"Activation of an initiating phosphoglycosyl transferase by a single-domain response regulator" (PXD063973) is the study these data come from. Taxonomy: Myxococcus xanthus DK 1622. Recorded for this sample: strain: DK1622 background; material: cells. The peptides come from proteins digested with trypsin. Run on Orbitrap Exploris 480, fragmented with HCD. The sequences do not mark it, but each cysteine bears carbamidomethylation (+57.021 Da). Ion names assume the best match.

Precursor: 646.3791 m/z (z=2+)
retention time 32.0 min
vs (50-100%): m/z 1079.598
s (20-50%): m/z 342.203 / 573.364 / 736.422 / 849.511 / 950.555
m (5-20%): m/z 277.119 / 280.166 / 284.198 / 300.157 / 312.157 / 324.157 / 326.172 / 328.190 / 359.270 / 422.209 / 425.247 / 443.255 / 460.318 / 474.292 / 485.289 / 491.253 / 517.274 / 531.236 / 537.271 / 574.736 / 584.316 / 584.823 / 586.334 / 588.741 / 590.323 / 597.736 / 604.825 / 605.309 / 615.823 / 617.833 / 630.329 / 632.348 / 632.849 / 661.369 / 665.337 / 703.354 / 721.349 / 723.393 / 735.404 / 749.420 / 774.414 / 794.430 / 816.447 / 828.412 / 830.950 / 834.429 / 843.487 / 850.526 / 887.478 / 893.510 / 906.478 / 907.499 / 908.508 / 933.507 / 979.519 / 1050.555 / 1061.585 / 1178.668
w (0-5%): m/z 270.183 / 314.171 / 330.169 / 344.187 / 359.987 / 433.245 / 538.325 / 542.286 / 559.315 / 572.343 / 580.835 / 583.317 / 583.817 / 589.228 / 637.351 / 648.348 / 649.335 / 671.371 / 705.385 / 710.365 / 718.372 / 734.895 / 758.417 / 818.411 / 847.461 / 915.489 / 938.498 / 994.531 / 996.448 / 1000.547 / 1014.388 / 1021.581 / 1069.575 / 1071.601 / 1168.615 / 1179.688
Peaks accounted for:
  359.270 y3
  474.292 y4
  573.364 y5
  736.422 y6
  849.511 y7
  950.555 y8
  1079.598 y9
  1178.668 y10
  342.203 b3
  443.255 b4
  933.507 b8
  1061.585 y9-H2O
  580.835 y10-H2O^2
  425.247 b4-H2O
  538.325 b5-H2O
  915.489 b8-H2O
  312.157 internal-VET-H2O
  328.190 internal-VDL
  330.169 internal-VET
  491.253 internal-LYVD
Top candidate: LVETLYVDLVK (99%)
Formula: C61H102N12O18
Theoretical neutral mass: 1290.7435 Da
Precursor mass error: +0.1 ppm
Bond coverage: 8 of 10
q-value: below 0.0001
From protein: Phosphoribosyltransferase domain-containing protein (MXAN_5071, Q1D298)
Residues: 52-62
Organism: Myxococcus xanthus